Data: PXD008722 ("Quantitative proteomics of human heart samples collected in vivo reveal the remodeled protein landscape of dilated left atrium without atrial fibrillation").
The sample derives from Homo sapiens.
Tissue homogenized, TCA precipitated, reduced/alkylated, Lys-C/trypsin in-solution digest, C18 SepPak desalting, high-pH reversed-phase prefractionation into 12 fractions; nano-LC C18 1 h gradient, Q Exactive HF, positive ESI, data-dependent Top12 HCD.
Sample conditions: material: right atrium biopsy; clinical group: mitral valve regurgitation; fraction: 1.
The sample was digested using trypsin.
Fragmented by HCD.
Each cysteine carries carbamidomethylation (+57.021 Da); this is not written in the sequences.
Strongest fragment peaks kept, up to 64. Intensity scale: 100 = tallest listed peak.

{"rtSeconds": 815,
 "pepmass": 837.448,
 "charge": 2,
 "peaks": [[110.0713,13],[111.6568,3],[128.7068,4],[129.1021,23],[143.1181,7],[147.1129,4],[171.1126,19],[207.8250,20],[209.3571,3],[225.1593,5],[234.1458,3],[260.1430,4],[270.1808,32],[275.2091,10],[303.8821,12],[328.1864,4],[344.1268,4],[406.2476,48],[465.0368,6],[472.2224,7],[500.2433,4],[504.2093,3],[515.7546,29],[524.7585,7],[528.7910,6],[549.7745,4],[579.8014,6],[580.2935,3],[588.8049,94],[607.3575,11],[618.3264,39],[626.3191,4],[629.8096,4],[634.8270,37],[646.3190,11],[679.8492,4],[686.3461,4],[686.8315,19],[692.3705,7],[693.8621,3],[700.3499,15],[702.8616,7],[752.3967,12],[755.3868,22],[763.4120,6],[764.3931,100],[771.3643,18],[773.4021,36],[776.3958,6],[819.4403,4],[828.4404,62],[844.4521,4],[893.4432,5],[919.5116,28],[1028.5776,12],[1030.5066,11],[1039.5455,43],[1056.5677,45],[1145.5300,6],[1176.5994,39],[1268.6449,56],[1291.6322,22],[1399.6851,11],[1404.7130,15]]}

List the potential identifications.
GLVLDHGARHPDMKK - 99%

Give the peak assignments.
b14++ (764.39), y10++ (588.80), p-H2O++ (828.44), b12+ (1268.64), y3+ (406.25), b10+ (1056.57), y9+ (1039.55), y5+ (618.33), y10+ (1176.60), b12++ (634.83), b3+ (270.18), b9+ (919.51), y1-H2O+ (129.10), y6+ (755.39), y11+ (1291.63), b2+ (171.11), y12+ (1404.71), b13++ (700.35), imm(H) (110.07), a10+ (1028.58), y13++ (752.40), y11++ (646.32), b13+ (1399.69), y2+ (275.21), y12++ (702.86), a2+ (143.12), b7+ (692.37), internal PDMK (472.22), y10-H2O++ (579.80), b10++ (528.79), b8+ (763.41), internal PDM (344.13), internal MK (260.14), b12-NH3++ (626.32), internal VLD (328.19), y1+ (147.11), y12-H2O++ (693.86), y10-NH3++ (580.29)